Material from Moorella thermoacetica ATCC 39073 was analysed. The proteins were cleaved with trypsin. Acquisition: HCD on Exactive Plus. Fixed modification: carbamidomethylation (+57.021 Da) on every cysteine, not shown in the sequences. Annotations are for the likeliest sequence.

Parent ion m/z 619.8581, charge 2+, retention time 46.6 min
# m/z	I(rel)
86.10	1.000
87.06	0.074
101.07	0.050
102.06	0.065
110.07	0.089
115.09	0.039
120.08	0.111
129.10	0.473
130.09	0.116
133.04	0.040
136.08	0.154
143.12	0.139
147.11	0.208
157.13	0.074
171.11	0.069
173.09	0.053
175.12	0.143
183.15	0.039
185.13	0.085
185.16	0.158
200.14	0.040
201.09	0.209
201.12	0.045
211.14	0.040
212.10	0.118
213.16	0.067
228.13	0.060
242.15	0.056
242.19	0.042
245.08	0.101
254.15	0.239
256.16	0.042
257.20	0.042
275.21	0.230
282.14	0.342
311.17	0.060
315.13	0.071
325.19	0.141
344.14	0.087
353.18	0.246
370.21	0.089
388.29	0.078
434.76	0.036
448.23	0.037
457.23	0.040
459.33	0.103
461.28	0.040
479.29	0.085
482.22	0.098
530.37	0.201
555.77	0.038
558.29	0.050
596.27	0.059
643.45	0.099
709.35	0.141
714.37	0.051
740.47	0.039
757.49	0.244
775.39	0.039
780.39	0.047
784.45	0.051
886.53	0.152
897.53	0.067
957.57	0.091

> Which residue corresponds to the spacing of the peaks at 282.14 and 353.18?
A residue mass of 71.04, that of alanine (A), matches the observed gap of 71.04.

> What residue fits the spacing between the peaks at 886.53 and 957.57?
That is a gap of 71.04, so it matches alanine (A) (residue mass 71.04).

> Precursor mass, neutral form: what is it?
1237.702 Da, calculated as (m/z − 1.00728) × 2.

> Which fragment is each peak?
147.11 [y1 +K], 275.21 [y2 +K], 388.29 [y3 +I], 459.33 [y4 +A], 530.37 [y5 +A], 643.45 [y6 +I], 757.49 [y7 +N], 886.53 [y8 +E], 957.57 [y9 +A], 479.29 [y9(2+)], 282.14 [b3 +(pyro)-QGI], 353.18 [b4 +A], 482.22 [b5 +E], 596.27 [b6 +N], 709.35 [b7 +I], 780.39 [b8 +A], 129.10 [y1-H2O], 130.09 [y1-NH3], 257.20 [y2-H2O], 740.47 [y7-NH3], 434.76 [y8-H2O(2+)], 254.15 [a3], 325.19 [a4], 143.12 [internal GI-CO], 157.13 [internal IA-CO], 171.11 [internal GI], 173.09 [internal AE-CO], 185.13 [internal IA], 200.14 [internal NI-CO], 201.09 [internal AE], 228.13 [internal NI], 242.15 [internal GIA], 242.19 [internal IK], 256.16 [internal IAA], 315.13 [internal AEN], 370.21 [internal NIAA], 86.10 [imm(L/I)], 87.06 [imm(N)], 101.07 [imm(Q)], 102.06 [imm(E)]

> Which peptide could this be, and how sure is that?
1) (pyro)-QGIAENIAAIKK	0.99

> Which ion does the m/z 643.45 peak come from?
The ion y6 gives the peak at m/z 643.45; it corresponds to the last 6 residues (IAAIKK), charge 1+.